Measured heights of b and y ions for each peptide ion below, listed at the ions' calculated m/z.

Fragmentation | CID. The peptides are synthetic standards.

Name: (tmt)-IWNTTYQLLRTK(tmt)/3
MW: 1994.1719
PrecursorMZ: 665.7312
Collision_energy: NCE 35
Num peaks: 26
343.254 27 b1
373.758 2 y4 2+
376.276 20 y1
430.300 4 y5 2+
477.323 39 y2
494.329 4 y6 2+
529.334 10 b2
575.861 10 y7 2+
626.385 12 y8 2+
633.424 8 y3
643.377 10 b3
676.909 8 y9 2+
733.930 37 y10 2+
744.424 10 b4
746.509 6 y4
759.935 18 b10 2+
810.459 10 b11 2+
826.970 100 y11 2+
845.472 20 b5
859.593 4 y5
987.651 4 y6
1008.535 8 b6
1136.594 10 b7
1249.678 4 b8
1251.762 2 y8
1362.762 2 b9

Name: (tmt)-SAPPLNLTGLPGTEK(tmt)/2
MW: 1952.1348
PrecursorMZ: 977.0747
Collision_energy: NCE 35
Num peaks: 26
317.202 6 b1
376.276 10 y1
388.239 17 b2
485.292 2 b3
505.318 4 y2
606.366 4 y3
663.387 3 y4
695.429 5 b5
760.440 100 y5
783.459 84 y13 2+
809.472 12 b6
818.977 2 y14 2+
873.524 5 y6
922.556 13 b7
930.546 21 y7
1023.604 9 b8
1031.593 19 y8
1080.625 11 b9
1144.677 8 y9
1193.709 40 b10
1258.720 7 y10
1371.804 2 y11
1468.857 5 y12
1565.910 23 y13
1577.874 3 b14
1636.947 2 y14

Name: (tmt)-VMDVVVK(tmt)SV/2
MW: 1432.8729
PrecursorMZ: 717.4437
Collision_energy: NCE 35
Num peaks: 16
329.239 17 b1
430.294 1 y6 2+
460.279 14 b2
487.808 3 y7 2+
562.376 21 y3
575.306 100 b3
615.388 53 b7 2+
658.904 33 b8 2+
661.445 28 y4
674.374 17 b4
760.513 21 y5
773.443 25 b5
859.581 82 y6
872.511 15 b6
974.608 18 y7
1105.649 44 y8

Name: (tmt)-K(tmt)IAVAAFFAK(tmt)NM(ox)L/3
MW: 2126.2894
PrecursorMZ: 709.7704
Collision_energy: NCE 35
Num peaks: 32
279.137 2 y2
294.218 1 b1 2+
350.760 2 b2 2+
386.278 11 b3 2+
393.180 2 y3
435.812 15 b4 2+
471.331 18 b5 2+
484.775 5 y6 2+
506.850 25 b6 2+
558.310 31 y7 2+
580.384 31 b7 2+
587.428 10 b1
593.828 4 y8 2+
629.347 5 y9 2+
653.918 38 b8 2+
678.881 16 y10 2+
689.437 100 b9 2+
750.438 9 y4
770.942 1 y12 2+
771.549 2 b3
821.475 11 y5
868.065 21 b10 2+
870.618 2 b4
925.087 6 b11 2+
941.655 7 b5
968.544 10 y6
998.605 2 b12 2+
1012.692 4 b6
1115.612 6 y7
1159.760 3 b7
1186.649 2 y8
1257.686 1 y9